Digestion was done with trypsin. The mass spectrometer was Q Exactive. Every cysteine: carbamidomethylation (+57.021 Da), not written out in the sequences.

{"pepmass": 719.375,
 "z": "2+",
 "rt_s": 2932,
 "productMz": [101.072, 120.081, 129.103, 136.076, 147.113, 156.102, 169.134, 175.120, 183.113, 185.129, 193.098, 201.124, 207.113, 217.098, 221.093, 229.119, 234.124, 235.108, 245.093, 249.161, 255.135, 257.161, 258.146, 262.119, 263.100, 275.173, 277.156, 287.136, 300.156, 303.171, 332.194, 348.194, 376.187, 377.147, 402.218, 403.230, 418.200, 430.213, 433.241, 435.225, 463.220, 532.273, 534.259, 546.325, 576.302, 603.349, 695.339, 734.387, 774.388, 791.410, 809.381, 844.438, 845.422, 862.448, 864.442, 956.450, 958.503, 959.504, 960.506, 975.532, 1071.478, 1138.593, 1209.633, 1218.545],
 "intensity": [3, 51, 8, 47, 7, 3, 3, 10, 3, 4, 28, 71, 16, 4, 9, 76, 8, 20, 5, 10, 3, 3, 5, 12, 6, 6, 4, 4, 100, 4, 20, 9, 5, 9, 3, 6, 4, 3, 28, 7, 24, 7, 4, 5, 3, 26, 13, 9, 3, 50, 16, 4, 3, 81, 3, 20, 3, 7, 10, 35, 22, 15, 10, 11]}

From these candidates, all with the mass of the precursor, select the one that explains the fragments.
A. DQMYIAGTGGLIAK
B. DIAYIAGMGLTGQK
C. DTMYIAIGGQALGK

B, sequence DIAYIAGMGLTGQK.

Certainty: 99%
Fragment assignments: 147.113 [y1]; 275.173 [y2]; 332.194 [y3]; 433.241 [y4]; 546.325 [y5]; 603.349 [y6]; 734.387 [y7]; 791.410 [y8]; 862.448 [y9]; 975.532 [y10]; 1138.593 [y11]; 1209.633 [y12]; 229.119 [b2]; 300.156 [b3]; 463.220 [b4]; 576.302 [b5]; 129.103 [y1-H2O]; 257.161 [y2-H2O]; 258.146 [y2-NH3]; 774.388 [y8-NH3]; 844.438 [y9-H2O]; 845.422 [y9-NH3]; 958.503 [y10-NH3]; 201.124 [a2]; 435.225 [a4]; 185.129 [int(IA)]; 207.113 [int(AY-CO)]; 235.108 [int(AY)]; 249.161 [int(YI-CO)]; 277.156 [int(YI)]; 287.136 [int(TGQ)]; 348.194 [int(IAY)]; 101.072 [Q immonium]; 136.076 [Y immonium]
Probably co-isolated: GYFDFNYEVER [z=2] - 175.120 [y1]; 221.093 [b2]; 403.230 [y3]; 532.273 [y4]; 695.339 [y5]; 809.381 [y6]; 956.450 [y7]; 1071.478 [y8]; 1218.545 [y9]